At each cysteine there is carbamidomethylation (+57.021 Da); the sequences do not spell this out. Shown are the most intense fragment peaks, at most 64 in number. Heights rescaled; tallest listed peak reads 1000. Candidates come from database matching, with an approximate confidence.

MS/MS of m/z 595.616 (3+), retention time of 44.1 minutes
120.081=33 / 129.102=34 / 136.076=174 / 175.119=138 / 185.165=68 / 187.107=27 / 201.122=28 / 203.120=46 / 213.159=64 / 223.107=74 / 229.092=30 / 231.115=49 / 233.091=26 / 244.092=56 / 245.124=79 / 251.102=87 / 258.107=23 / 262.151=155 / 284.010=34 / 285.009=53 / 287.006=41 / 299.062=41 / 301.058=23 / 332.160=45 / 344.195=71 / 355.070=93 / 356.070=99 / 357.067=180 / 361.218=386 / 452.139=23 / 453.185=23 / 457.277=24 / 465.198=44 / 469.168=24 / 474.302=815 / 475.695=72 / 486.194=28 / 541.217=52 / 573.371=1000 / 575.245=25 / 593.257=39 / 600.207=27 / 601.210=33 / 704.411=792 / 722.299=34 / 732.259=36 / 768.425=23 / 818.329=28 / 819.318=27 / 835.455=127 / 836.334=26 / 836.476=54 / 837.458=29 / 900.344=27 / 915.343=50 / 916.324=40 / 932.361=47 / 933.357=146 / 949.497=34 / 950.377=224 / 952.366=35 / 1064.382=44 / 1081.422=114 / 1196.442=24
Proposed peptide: YSVDQENNMMVLVSR (prob. 0.99)
Modifications: none
Molecular formula: C74H121N21O26S2
Monoisotopic mass: 1783.8233 Da
Matched intensity: 80%
Source protein: StAR-related lipid transfer protein 7, mitochondrial (STARD7, Q9NQZ5)
Position in protein: 234-248
Organism: Homo sapiens
Measured neutral mass: 1783.826 Da
Peak identities:
175.119: y1 +R
262.151: y2 +S
361.218: y3 +V
474.302: y4 +L
573.371: y5 +V
704.411: y6 +M
835.455: y7 +M
949.497: y8 +N
251.102: b2 +YS
465.198: b4 +VD
593.257: b5 +Q
722.299: b6 +E
836.334: b7 +N
950.377: b8 +N
1081.422: b9 +M
245.124: y2-NH3
344.195: y3-NH3
457.277: y4-NH3
233.091: b2-H2O
332.160: b3-H2O
575.245: b5-H2O
818.329: b7-H2O
819.318: b7-NH3
933.357: b8-NH3
223.107: a2
185.165: internal-VL-CO
187.107: internal-SV
203.120: internal-MV-CO
213.159: internal-VL
229.092: internal-NN
231.115: internal-MV
244.092: internal-DQ
258.107: internal-QE
486.194: internal-QENN
136.076: imm. Y

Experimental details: Taxon: Homo sapiens. Enzyme used for proteolysis: trypsin. Precursor fragmentation: HCD.